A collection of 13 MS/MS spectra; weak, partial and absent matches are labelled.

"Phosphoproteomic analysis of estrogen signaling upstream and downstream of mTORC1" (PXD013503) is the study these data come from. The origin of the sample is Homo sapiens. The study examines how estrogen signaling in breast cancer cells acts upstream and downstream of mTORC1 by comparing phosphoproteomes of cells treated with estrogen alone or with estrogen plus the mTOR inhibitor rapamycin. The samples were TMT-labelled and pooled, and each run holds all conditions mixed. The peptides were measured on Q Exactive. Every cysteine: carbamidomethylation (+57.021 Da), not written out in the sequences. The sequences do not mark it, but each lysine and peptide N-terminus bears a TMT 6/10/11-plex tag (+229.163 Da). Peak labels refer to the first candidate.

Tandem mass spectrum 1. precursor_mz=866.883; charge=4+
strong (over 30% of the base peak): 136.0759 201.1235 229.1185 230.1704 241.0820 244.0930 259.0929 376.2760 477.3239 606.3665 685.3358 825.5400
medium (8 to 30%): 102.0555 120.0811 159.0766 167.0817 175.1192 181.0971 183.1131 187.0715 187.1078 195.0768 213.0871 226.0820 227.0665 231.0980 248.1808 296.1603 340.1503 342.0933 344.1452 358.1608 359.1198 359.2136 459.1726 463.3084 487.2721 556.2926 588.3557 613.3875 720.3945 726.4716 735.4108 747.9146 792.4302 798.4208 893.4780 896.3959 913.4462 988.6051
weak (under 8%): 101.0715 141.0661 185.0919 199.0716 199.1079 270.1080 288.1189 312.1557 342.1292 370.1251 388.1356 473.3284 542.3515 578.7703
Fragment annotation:
| m/z | ion |
|---|---|
| 376.2760 | y1 |
| 477.3239 | y2 |
| 230.1704 | tag ion |
| 606.3665 | y3 |
| 685.3358 | b4-H3PO4 |
| 102.0555 | Imm-E |
| 792.4302 | y5 |
| 798.4208 | b5-H3PO4 |
| 359.1198 | DQD internal |
| 896.3959 | b5 |
| 344.1452 | DLD internal |
| 340.1503 | ELD-H2O internal |
| 893.4780 | y6 |
| 358.1608 | ELD internal |
| 588.3557 | y3-H2O |
| 735.4108 | y4 |
| 913.4462 | b6-H3PO4 |
| 487.2721 | b2 |
| 359.2136 | b1 |
| 556.2926 | b3-H3PO4 |
| 459.1726 | DLDD internal |
| 370.1251 | EEE-H2O internal |
| 101.0715 | Imm-Q |
| 388.1356 | EEE internal |
| 288.1189 | ETG internal |
| 270.1080 | ETG-H2O internal |
Best candidate: EQS[+79.9663]ELDQDLDDVEEVEEEETGEETK isolated at M+2 (prob. 0.99)
Explained intensity: 46% | Bonds covered: 9 of 24 | Species: Homo sapiens

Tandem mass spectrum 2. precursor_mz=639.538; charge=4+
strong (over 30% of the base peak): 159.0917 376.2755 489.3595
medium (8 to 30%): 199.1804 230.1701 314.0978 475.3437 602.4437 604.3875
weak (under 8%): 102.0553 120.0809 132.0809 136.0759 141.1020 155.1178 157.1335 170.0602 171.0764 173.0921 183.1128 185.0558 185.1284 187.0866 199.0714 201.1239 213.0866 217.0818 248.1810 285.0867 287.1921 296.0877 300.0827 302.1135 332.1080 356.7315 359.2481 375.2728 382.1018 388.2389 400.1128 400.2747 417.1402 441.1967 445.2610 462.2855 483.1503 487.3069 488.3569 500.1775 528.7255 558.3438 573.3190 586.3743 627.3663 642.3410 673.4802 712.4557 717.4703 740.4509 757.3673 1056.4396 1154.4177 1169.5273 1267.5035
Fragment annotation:
| m/z | ion |
|---|---|
| 376.2755 | y1 |
| 159.0917 | Imm-W |
| 489.3595 | y2 |
| 602.4437 | y3 |
| 230.1701 | tag ion |
| 314.0978 | DDT-H2O internal |
| 445.2610 | b3 |
| 573.3190 | b4 |
| 302.1135 | WD internal |
| 388.2389 | b2 |
| 157.1335 | AL-CO internal |
| 199.0714 | DT-H2O internal |
| 673.4802 | y4 |
| 217.0818 | DT internal |
| 417.1402 | WDD internal |
| 332.1080 | DDT internal |
| 1267.5035 | b10-H3PO4 |
| 757.3673 | b6-H3PO4 |
| 173.0921 | TA internal |
| 642.3410 | b5-H3PO4 |
| 287.1921 | b1 |
| 359.2481 | y1-NH3 |
| 1154.4177 | b9-H3PO4 |
| 185.1284 | AL internal |
Best candidate: GTGQS[+79.9663]DDS[+79.9663]DIWDDTALIK (prob. 0.95)
Explained intensity: 68% | Bonds covered: 8 of 17 | Species: Homo sapiens

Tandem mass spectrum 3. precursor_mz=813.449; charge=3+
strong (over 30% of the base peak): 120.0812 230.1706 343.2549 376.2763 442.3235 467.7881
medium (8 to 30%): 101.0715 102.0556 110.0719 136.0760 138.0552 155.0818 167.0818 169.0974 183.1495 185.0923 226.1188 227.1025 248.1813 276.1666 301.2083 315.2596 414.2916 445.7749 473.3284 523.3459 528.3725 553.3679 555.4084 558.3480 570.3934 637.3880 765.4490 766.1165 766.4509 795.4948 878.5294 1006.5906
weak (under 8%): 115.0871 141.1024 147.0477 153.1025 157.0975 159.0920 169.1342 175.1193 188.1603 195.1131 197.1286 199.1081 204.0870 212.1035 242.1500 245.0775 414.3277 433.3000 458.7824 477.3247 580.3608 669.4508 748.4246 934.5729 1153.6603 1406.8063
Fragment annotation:
| m/z | ion |
|---|---|
| 230.1706 | tag ion |
| 376.2763 | y1 |
| 467.7881 | b7-H3PO4 2+ |
| 120.0812 | Imm-F |
| 637.3880 | y3 |
| 523.3459 | y2 |
| 765.4490 | y4 |
| 301.2083 | b1 |
| 553.3679 | b3-NH3 |
| 101.0715 | Imm-Q |
| 570.3934 | b3 |
| 878.5294 | y5 |
| 414.2916 | b2 |
| 1006.5906 | y7 |
| 242.1500 | GAL internal |
| 748.4246 | y4-NH3 |
| 1153.6603 | y8 |
| 1406.8063 | y11 |
| 934.5729 | b7-H3PO4 |
Best candidate: ALRPPTS[+79.9663]PGVFGALQNFK (prob. 0.90); alternatively ALRPPT[+79.9663]SPGVFGALQNFK (prob. 0.05)
Positional isomers that this scan does not fully resolve.
Explained intensity: 46% | Bonds covered: 11 of 17 | Species: Homo sapiens

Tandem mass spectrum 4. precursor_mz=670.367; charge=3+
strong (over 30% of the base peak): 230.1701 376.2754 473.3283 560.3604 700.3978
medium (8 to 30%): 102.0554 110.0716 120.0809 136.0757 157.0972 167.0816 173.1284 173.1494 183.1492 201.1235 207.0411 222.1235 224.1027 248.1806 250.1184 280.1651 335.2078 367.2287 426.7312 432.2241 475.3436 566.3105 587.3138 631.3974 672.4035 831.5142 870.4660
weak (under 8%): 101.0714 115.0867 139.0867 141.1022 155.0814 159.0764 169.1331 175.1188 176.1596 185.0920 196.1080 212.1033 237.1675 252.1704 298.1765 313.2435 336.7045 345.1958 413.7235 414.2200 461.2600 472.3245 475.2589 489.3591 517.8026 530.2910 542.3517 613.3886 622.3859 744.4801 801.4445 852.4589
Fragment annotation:
| m/z | ion |
|---|---|
| 473.3283 | y2 |
| 376.2754 | y1 |
| 230.1701 | tag ion |
| 560.3604 | y3 |
| 700.3978 | b4 |
| 110.0716 | Imm-H |
| 631.3974 | y4 |
| 587.3138 | b3 |
| 367.2287 | b1 |
| 280.1651 | PIS-H2O internal |
| 136.0757 | Imm-Y |
| 167.0816 | SP-H2O internal |
| 831.5142 | y6 |
| 870.4660 | b6-H3PO4 |
| 173.1284 | IS-CO internal |
| 201.1235 | IS internal |
| 672.4035 | a4 |
| 157.0972 | SP-CO internal |
| 237.1675 | y2 2+ |
| 185.0920 | SP internal |
| 613.3886 | y4-H2O |
| 744.4801 | y5 |
| 159.0764 | AS internal |
| 542.3517 | y3-H2O |
| 530.2910 | b2 |
| 801.4445 | b5 |
| 298.1765 | PIS internal |
Best candidate: HYGITS[+79.9663]PISLASPK (prob. 0.95)
Explained intensity: 65% | Bonds covered: 11 of 13 | Species: Homo sapiens

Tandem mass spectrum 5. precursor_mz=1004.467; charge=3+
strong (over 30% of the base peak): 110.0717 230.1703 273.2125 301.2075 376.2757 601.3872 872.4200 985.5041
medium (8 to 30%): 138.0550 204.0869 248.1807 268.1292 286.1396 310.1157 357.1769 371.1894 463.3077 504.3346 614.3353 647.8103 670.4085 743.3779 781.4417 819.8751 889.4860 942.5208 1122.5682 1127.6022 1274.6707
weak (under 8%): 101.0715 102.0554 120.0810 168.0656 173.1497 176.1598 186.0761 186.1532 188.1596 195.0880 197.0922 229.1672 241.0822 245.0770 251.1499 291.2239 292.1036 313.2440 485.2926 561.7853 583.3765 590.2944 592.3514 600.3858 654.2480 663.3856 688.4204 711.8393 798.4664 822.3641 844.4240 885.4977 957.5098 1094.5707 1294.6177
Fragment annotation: nothing assigned
Best candidate: none found

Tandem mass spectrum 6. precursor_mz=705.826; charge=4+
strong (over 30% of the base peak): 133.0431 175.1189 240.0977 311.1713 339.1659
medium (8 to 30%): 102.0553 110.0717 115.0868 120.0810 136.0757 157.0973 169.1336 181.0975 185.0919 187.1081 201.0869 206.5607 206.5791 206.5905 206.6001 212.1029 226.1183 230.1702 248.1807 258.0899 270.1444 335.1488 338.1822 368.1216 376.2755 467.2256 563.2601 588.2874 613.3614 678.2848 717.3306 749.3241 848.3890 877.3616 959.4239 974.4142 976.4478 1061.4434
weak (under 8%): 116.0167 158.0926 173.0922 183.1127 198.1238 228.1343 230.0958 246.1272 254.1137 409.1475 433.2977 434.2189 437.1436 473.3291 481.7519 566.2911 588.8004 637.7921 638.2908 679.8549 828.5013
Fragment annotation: nothing assigned
Best candidate: unidentified

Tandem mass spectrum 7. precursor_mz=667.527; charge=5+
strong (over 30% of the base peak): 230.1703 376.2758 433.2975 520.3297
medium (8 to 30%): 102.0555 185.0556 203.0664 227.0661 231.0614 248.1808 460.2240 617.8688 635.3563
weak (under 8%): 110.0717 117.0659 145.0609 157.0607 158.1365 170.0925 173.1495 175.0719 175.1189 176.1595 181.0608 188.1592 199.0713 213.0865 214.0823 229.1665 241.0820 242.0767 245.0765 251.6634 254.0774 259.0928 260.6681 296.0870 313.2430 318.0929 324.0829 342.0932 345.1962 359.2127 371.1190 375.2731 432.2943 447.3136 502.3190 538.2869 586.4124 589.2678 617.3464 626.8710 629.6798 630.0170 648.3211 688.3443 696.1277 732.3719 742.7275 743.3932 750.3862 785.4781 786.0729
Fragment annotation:
| m/z | ion |
|---|---|
| 433.2975 | y2 |
| 376.2758 | y1 |
| 230.1703 | tag ion |
| 520.3297 | y3 |
| 102.0555 | Imm-E |
| 460.2240 | b2 |
| 203.0664 | DS internal |
| 185.0556 | DS-H2O internal |
| 635.3563 | y4 |
| 227.0661 | DE-H2O internal |
| 231.0614 | DD internal |
| 617.3464 | y4-H2O |
| 241.0820 | EE-H2O internal |
| 630.0170 | b10 3+ 13C |
| 145.0609 | SG internal |
| 750.3862 | y5 |
| 538.2869 | b5 2+ |
| 589.2678 | b3 |
| 175.0719 | DS-CO internal |
| 629.6798 | b10 3+ |
| 732.3719 | y5-H2O |
| 345.1962 | b1 |
| 117.0659 | SG-CO internal |
| 245.0765 | DE internal |
| 260.6681 | y3 2+ |
| 318.0929 | DDS internal |
| 251.6634 | y3-H2O 2+ |
| 259.0928 | EE internal |
| 502.3190 | y3-H2O |
Best candidate: DDEEKPKIEDVGS[+79.9663]DEEDDSGK isolated at M+1 (prob. 0.98)
Explained intensity: 74% | Bonds covered: 10 of 20

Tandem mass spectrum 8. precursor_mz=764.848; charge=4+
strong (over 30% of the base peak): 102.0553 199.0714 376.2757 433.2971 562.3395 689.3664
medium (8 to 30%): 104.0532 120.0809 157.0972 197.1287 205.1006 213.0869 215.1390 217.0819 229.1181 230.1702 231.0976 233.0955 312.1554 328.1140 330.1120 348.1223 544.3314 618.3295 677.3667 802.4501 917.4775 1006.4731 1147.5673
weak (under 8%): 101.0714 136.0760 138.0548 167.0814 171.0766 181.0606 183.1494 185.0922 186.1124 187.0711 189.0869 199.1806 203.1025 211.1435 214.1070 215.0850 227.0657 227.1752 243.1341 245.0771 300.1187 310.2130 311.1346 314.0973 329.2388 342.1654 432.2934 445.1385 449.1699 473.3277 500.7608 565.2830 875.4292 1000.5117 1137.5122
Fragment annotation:
| m/z | ion |
|---|---|
| 433.2971 | y2 |
| 689.3664 | b5 |
| 376.2757 | y1 |
| 562.3395 | y3 |
| 102.0553 | Imm-E |
| 199.0714 | DT-H2O internal |
| 104.0532 | Imm-M |
| 618.3295 | b4 |
| 802.4501 | b6 |
| 230.1702 | tag ion |
| 217.0819 | DT internal |
| 677.3667 | y4 |
| 917.4775 | b7 |
| 205.1006 | TM-CO internal |
| 231.0976 | TE internal |
| 233.0955 | TM internal |
| 229.1181 | LD internal |
| 1006.4731 | y7-H3PO4 |
| 348.1223 | MTD internal |
| 330.1120 | MTD-H2O internal |
| 215.1390 | LT internal |
| 213.0869 | TE-H2O internal |
| 1147.5673 | b9 |
| 197.1287 | LT-H2O internal |
| 544.3314 | y3-H2O |
| 245.0771 | ED internal |
| 243.1341 | EL internal |
| 199.1806 | LL-CO internal |
| 329.2388 | b1 |
| 189.0869 | DT-CO internal |
| 1000.5117 | b8-H2O |
| 227.0657 | ED-H2O internal |
| 187.0711 | DA internal |
| 875.4292 | y6-H3PO4 |
| 227.1752 | LL internal |
| 203.1025 | TE-CO internal |
| 215.0850 | TM-H2O internal |
| 449.1699 | TMTD internal |
| 1137.5122 | y8-H3PO4 |
Best candidate: VSSDALDTELLTMTDMMS[+79.9663]EDEGK (prob. 0.98)
Explained intensity: 80% | Bonds covered: 10 of 22 | Species: Homo sapiens

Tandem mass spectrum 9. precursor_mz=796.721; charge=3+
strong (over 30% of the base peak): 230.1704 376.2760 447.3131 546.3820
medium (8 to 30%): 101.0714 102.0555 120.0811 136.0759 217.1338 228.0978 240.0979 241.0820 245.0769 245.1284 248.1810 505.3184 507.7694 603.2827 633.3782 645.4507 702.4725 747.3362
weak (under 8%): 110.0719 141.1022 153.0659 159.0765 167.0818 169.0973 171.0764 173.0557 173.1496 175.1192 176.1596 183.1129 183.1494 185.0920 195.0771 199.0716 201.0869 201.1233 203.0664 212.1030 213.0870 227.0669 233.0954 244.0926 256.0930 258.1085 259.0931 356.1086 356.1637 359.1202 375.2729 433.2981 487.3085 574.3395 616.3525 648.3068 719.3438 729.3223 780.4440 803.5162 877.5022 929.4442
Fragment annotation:
| m/z | ion |
|---|---|
| 376.2760 | y1 |
| 447.3131 | y2 |
| 546.3820 | y3 |
| 230.1704 | tag ion |
| 102.0555 | Imm-E |
| 702.4725 | y5 |
| 747.3362 | b5 |
| 603.2827 | b3 |
| 645.4507 | y4 |
| 719.3438 | a5 |
| 244.0926 | DGA internal |
| 929.4442 | b7-H3PO4 |
| 359.1202 | DGAD internal |
| 729.3223 | b5-H2O |
| 803.5162 | y6 |
Best candidate: EEDGSLS[+79.9663]LDGADSTGVVAK (prob. 0.65); alternatively EEDGS[+79.9663]LSLDGADSTGVVAK (prob. 0.15); alternatively EEDGSLSLDGADS[+79.9663]TGVVAK (prob. 0.15)
Positional isomers that this scan does not fully resolve.
Species: Homo sapiens

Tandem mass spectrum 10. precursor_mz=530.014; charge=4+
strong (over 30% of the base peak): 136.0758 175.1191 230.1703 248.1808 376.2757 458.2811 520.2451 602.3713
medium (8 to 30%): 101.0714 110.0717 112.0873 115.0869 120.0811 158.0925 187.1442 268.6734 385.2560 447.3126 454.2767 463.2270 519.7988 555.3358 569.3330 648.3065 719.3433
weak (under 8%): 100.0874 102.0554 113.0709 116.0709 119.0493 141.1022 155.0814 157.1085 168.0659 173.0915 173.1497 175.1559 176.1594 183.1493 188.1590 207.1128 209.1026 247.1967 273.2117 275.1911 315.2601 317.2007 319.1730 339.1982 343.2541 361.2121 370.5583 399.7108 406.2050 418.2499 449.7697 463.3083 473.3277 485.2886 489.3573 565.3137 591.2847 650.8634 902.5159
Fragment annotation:
| m/z | ion |
|---|---|
| 136.0758 | Imm-Y |
| 175.1191 | y1 |
| 230.1703 | tag ion |
| 520.2451 | y6 |
| 569.3330 | b10-H3PO4 2+ |
| 519.7988 | b9-H3PO4 2+ |
| 648.3065 | y8 |
| 112.0873 | Imm-R-NH3 |
| 158.0925 | y1-NH3 |
| 463.2270 | y5 |
| 719.3433 | y9 |
| 591.2847 | y7 |
| 650.8634 | b11-H3PO4 2+ |
| 449.7697 | b7 2+ |
| 485.2886 | b8 2+ |
| 406.2050 | y4 |
| 157.1085 | y1-H2O |
| 319.1730 | y3 |
| 273.2117 | a1 |
Best candidate: ARPVSSAAS[+79.9663]VYAGAGGSGSR (prob. 0.95)
Explained intensity: 48% | Bonds covered: 10 of 19 | Species: Homo sapiens

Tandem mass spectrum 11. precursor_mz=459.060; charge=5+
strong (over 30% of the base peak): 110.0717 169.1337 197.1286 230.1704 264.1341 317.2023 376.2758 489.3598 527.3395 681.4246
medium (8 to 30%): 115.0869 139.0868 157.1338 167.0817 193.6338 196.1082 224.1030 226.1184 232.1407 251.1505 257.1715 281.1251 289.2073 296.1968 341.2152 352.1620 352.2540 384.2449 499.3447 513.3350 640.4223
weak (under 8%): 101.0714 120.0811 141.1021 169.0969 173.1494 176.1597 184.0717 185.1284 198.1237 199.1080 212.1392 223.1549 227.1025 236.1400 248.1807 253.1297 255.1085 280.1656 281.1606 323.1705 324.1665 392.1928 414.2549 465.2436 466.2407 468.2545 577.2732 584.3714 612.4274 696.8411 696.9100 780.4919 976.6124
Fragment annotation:
| m/z | ion |
|---|---|
| 527.3395 | b3 |
| 110.0717 | Imm-H |
| 376.2758 | y1 |
| 197.1286 | PV internal |
| 317.2023 | b1 |
| 681.4246 | y4 |
| 230.1704 | tag ion |
| 169.1337 | PV-CO internal |
| 499.3447 | a3 |
| 226.1184 | PQ internal |
| 513.3350 | y2 |
| 640.4223 | b4 |
| 257.1715 | y2 2+ |
| 296.1968 | PVV internal |
| 341.2152 | y4 2+ |
| 157.1338 | LA-CO internal |
| 289.2073 | a1 |
| 323.1705 | PPQ internal |
| 101.0714 | Imm-Q |
| 584.3714 | y3 |
| 141.1021 | PA-CO internal |
| 169.0969 | PA internal |
| 414.2549 | b2 |
| 612.4274 | a4 |
| 976.6124 | y7 |
| 198.1237 | PQ-CO internal |
| 185.1284 | LA internal |
| 780.4919 | y5 |
Best candidate: SPLLAGGS[+79.9663]PPQPVVPAHK isolated at M+1 (prob. 0.98)
Explained intensity: 67% | Bonds covered: 10 of 17 | Species: Homo sapiens

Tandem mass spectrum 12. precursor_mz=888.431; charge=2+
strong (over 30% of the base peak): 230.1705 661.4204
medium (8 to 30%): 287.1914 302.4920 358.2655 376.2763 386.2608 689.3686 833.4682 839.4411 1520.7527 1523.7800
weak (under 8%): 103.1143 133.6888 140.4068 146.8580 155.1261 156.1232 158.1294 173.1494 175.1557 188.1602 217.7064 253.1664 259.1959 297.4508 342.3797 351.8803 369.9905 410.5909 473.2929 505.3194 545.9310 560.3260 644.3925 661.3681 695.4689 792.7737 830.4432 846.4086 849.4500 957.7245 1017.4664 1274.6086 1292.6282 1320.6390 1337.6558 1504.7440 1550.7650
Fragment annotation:
| m/z | ion |
|---|---|
| 230.1705 | tag ion |
| 661.4204 | y3 |
| 839.4411 | precursor-H3PO4 2+ |
| 287.1914 | b1 |
| 386.2608 | b2 |
| 358.2655 | a2 |
| 376.2763 | y1 |
| 689.3686 | b5 |
| 833.4682 | y5 |
| 1017.4664 | b9-H3PO4 |
| 644.3925 | y3-NH3 |
| 473.2929 | b3 |
| 560.3260 | b4 |
| 505.3194 | y2 |
| 661.3681 | a5 |
| 1292.6282 | y10-H3PO4 |
| 259.1959 | a1 |
Best candidate: GVSSESS[+79.9663]GDREK (prob. 0.55); alternatively GVSSES[+79.9663]SGDREK (prob. 0.45)
Positional isomers that this scan does not fully resolve.
Species: Homo sapiens

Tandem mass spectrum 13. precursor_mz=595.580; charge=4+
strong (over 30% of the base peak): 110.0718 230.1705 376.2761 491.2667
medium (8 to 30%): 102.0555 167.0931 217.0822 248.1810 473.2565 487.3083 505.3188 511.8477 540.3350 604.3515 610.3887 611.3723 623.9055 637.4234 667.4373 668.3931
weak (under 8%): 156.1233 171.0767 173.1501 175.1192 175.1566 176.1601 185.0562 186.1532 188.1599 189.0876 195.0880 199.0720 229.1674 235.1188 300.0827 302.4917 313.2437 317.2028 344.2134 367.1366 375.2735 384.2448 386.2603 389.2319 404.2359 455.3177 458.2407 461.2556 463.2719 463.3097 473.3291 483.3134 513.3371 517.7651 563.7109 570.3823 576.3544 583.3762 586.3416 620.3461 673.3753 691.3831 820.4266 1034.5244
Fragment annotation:
| m/z | ion |
|---|---|
| 230.1705 | tag ion |
| 110.0718 | Imm-H |
| 376.2761 | y1 |
| 668.3931 | b6 |
| 610.3887 | y3 |
| 611.3723 | b5 |
| 623.9055 | y7-H3PO4 2+ |
| 540.3350 | b4 |
| 483.3134 | b3 |
| 455.3177 | a3 |
| 513.3371 | y2 |
| 1034.5244 | b10 |
| 517.7651 | b10 2+ |
| 384.2448 | b2 |
| 583.3762 | a5 |
| 367.1366 | HGGD internal |
Best candidate: PGVGAGHGGDPKLS[+79.9663]PHK isolated at M+1 (prob. 0.99)
Explained intensity: 50% | Bonds covered: 9 of 16 | Species: Homo sapiens